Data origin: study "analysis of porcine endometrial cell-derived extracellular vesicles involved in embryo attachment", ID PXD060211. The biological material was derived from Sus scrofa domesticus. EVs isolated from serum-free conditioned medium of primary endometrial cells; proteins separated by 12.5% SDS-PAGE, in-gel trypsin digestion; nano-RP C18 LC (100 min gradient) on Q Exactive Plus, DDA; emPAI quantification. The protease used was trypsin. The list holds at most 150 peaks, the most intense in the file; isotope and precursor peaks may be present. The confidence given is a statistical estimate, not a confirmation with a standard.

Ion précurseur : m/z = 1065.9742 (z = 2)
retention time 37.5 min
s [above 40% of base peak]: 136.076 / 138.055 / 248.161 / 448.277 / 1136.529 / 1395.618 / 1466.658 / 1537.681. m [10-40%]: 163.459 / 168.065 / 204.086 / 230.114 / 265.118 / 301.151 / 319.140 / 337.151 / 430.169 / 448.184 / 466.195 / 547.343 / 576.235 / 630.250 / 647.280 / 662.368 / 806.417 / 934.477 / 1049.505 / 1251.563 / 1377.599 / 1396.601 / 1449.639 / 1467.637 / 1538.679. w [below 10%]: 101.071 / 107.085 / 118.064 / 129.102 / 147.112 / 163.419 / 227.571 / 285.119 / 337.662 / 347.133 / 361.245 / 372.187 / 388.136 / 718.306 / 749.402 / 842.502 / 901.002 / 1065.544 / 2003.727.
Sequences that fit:
- GGSYTQAAGSDSDQGSDVSLTK [0.99]
Molecular formula: C85H135N25O39 | Calculated mass: 2129.9349 Da | Bonds covered: 16 of 21 | Neutral mass: 2129.934 Da | Order not shown by the fragments: G1-T5, G9-S10
Marked peaks: 147.112 (y1), 248.161 (y2), 361.245 (y3), 448.277 (y4), 547.343 (y5), 662.368 (y6), 749.402 (y7), 806.417 (y8), 934.477 (y9), 1049.505 (y10), 1136.529 (y11), 1251.563 (y12), 1395.618 (y14), 1466.658 (y15), 1537.681 (y16), 466.195 (b5), 129.102 (y1-H2O), 1377.599 (y14-H2O), 1449.639 (y15-NH3), 347.133 (b4-H2O), 448.184 (b5-H2O), 576.235 (b6-H2O), 647.280 (b7-H2O), 718.306 (b8-H2O), 230.114 (int. TQ), 265.118 (int. YT), 301.151 (int. TQA), 372.187 (int. TQAA), 101.071 (Imm-Q), 136.076 (Imm-Y), 1538.679 (y16 13C)